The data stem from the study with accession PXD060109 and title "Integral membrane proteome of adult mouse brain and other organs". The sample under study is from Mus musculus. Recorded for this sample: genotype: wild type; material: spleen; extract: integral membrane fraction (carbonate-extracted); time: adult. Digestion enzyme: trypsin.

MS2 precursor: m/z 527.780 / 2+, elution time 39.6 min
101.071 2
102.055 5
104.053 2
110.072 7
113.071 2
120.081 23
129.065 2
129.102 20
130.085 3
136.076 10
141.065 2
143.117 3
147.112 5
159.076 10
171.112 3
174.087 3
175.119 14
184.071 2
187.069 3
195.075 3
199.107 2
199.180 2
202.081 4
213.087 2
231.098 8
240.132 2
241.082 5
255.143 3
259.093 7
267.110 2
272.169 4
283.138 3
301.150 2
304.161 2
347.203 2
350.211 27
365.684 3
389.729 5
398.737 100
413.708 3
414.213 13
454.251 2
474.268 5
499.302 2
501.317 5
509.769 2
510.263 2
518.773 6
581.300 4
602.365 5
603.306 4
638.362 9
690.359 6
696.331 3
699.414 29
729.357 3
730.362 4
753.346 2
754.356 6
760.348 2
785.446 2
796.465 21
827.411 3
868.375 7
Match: EEPPTTKPR, 99%
Monoisotopic mass: 1053.5455 Da; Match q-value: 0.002; Protein match: Ras-related protein Rab-32 (Rab32, Q9CZE3); Protein positions: 211-219; Protein's organism: Mus musculus; Measured neutral mass: 1053.545 Da
Assigned peaks: 102.055 is a_1+, 171.112 is internal PT-CO, 175.119 is y_1+, 199.107 is internal PT, 231.098 is a_2+, 241.082 is b_2-H2O+, 255.143 is y_2-NH3+, 259.093 is b_2+, 272.169 is y_2+, 350.211 is y_6++, 389.729 is y_7-H2O++, 398.737 is y_7++, 454.251 is y_8-H2O++, 501.317 is y_4+, 518.773 is precursor-H2O++, 602.365 is y_5+, 699.414 is y_6+, 796.465 is y_7+